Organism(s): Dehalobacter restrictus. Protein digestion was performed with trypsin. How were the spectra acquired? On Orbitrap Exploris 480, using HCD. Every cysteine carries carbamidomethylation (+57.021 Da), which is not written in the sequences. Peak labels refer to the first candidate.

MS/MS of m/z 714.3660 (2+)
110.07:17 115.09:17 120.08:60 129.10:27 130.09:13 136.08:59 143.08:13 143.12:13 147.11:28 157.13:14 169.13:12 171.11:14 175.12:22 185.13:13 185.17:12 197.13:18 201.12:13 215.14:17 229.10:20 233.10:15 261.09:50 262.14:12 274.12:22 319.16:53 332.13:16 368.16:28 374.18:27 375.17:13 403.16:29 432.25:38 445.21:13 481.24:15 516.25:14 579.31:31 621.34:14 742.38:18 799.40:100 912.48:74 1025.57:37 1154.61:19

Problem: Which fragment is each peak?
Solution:
799.40 y7
912.48 y8
120.08 F immonium
136.08 Y immonium
319.16 y3
261.09 int(ME)
432.25 y4
1025.57 y9
579.31 y5
403.16 b4
147.11 y1
368.16 int(GYF)
374.18 int(MEL)
129.10 y1-H2O
274.12 b3
1154.61 y10
742.38 y6
115.09 a2
332.13 int(AME)
233.10 int(ME-CO)
481.24 int(LGYF)
171.11 int(LG)
516.25 b5
143.08 b2
375.17 a4
445.21 int(AMEL)
130.09 y1-NH3
143.12 int(LG-CO)
262.14 y2

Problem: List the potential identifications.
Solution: AAMELLGYFIGDK
Certainty: 99%
Other possibilities: -